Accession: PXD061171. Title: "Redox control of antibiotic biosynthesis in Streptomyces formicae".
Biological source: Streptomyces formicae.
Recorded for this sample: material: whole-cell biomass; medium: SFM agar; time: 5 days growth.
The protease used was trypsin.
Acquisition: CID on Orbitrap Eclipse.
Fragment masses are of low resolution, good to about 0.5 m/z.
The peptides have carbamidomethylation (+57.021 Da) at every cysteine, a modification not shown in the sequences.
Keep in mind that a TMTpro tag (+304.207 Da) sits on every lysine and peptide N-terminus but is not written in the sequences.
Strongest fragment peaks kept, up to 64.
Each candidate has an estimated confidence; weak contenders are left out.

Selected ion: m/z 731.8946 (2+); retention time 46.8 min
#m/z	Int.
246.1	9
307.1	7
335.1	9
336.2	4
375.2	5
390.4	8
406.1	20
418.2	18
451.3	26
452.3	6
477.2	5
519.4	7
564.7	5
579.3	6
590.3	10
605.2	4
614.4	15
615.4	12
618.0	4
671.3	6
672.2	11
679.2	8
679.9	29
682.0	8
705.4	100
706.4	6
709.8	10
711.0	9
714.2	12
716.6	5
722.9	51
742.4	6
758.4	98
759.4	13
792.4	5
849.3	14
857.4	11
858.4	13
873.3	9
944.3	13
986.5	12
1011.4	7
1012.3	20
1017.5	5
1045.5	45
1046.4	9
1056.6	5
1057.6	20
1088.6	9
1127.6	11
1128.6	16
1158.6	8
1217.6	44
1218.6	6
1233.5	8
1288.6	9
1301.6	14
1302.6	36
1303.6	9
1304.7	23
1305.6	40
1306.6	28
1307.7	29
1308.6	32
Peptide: LTADSGPAAEAR [very strong]
PTMs: only the fixed ones
Formula: C55[13C]7H104N16[15N]2O22
Explained intensity: 48%
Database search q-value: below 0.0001
From protein: DUF1684 domain-containing protein (KY5_1626c, A0A291Q5C2)
Organism: Streptomyces formicae
Ion assignments: 246.1 [y_2], 375.2 [y_3], 390.4 [a_1], 418.2 [b_1], 519.4 [b_2], 590.3 [b_3], 614.4 [y_6], 671.3 [y_7], 705.4 [b_4], 706.4 [b_4+i], 722.9 [precursor-H2O²⁺], 758.4 [y_8], 759.4 [y_8+i], 792.4 [b_5], 849.3 [b_6], 873.3 [y_9], 944.3 [y_10], 1017.5 [b_8], 1045.5 [y_11], 1046.4 [y_11+i], 1088.6 [b_9], 1217.6 [b_10], 1218.6 [b_10+i], 1288.6 [b_11]